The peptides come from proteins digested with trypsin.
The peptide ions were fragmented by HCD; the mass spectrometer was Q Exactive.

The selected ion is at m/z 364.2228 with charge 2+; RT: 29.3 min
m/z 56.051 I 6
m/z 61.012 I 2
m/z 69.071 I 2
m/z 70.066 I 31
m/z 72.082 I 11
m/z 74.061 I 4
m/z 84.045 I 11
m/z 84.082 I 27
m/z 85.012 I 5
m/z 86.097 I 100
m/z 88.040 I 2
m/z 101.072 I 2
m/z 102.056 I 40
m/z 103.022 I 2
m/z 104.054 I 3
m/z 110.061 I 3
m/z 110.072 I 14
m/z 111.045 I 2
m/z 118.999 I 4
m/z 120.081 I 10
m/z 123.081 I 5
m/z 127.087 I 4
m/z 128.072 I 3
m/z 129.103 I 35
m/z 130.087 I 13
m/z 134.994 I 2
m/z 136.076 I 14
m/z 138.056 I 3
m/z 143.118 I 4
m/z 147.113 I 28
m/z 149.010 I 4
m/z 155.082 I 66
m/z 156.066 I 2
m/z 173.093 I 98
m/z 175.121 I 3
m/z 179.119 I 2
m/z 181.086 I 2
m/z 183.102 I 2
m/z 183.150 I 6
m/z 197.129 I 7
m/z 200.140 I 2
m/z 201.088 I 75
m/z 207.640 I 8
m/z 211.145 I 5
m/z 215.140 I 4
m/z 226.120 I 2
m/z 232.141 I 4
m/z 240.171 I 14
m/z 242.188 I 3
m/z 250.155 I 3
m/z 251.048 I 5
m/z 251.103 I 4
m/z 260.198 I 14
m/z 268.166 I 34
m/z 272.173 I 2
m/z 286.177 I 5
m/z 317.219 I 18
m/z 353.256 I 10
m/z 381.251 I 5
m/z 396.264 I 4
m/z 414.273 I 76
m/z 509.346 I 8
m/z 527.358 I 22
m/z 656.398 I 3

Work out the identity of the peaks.
147.113 is y1; 260.198 is y2; 317.219 is y3; 414.273 is y4; 207.640 is y4++; 527.358 is y5; 656.398 is y6; 201.088 is b2; 129.103 is y1-H2O; 130.087 is y1-NH3; 242.188 is y2-H2O; 396.264 is y4-H2O; 173.093 is a2; 286.177 is a3; 127.087 is PG-CO internal; 155.082 is PG internal; 183.150 is LP-CO internal; 211.145 is LP internal; 268.166 is LPG internal; 381.251 is LPGI internal; 70.066 is Imm-P; 84.045 is Imm-E-H2O; 84.082 is Imm-K-NH3; 86.097 is Imm-L/I; 102.056 is Imm-E

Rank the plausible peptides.
AELPGIK
Probability: 99%
Alternatives: none found

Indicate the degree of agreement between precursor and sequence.
The calculated value is m/z 364.2211, and the resulting error is +4.7 ppm.